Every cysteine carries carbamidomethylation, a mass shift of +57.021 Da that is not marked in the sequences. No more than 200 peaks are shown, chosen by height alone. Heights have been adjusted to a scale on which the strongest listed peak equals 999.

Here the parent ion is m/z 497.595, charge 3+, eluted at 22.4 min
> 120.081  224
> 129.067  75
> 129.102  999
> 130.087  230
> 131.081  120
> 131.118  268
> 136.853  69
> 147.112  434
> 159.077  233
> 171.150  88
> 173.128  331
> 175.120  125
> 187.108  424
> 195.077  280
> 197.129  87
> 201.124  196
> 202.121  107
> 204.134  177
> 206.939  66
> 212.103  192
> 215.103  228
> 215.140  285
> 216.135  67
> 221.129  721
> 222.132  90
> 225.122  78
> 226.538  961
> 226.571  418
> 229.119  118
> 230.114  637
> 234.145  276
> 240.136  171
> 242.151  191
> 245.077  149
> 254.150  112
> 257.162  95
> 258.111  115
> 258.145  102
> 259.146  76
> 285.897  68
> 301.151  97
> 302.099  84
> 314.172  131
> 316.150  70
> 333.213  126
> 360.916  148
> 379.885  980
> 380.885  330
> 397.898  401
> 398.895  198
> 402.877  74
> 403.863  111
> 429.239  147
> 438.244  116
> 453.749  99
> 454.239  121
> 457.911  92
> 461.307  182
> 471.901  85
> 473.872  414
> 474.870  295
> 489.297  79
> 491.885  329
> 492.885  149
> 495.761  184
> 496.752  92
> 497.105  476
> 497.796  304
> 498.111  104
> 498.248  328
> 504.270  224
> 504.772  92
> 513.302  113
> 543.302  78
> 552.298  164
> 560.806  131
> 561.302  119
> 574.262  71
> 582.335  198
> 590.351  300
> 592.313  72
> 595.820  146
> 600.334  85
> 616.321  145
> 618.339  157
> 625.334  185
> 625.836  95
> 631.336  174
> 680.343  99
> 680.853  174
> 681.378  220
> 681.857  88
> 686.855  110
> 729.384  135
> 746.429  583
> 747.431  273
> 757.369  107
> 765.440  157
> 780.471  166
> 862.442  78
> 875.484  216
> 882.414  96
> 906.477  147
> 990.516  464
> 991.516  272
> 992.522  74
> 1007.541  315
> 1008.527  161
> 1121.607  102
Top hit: TQASLDEGVEKVSK
Confidence: confident
Calculated monoisotopic mass: 1489.7624 Da; Intensity explained: 30%; Backbone bonds with an ion: 11 of 13; Source protein: Succinate dehydrogenase [ubiquinone] flavoprotein subunit, mitochondrial (FOMPIDRAFT_1024584, S8E591)
Assigned peaks: 147.112 (y1) | 234.145 (y2) | 333.213 (y3) | 461.307 (y4) | 590.351 (y5) | 746.429 (y7) | 875.484 (y8) | 438.244 (y8^2) | 990.516 (y9) | 495.761 (y9^2) | 552.298 (y10^2) | 595.820 (y11^2) | 631.336 (y12^2) | 230.114 (b2) | 301.151 (b3) | 129.102 (y1-H2O) | 130.087 (y1-NH3) | 216.135 (y2-H2O) | 429.239 (y8-H2O^2) | 543.302 (y10-H2O^2) | 686.855 (y13-NH3^2) | 212.103 (b2-H2O) | 202.121 (a2) | 302.099 (internal DEG) | 316.150 (internal SLD) | 747.431 (y7 iso1) | 991.516 (y9 iso1) | 992.522 (y9 iso2)

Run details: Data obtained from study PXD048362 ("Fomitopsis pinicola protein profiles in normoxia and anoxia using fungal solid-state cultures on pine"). Taxon: Fomitopsis pinicola. Protease: trypsin. Recorded on Orbitrap Exploris 480.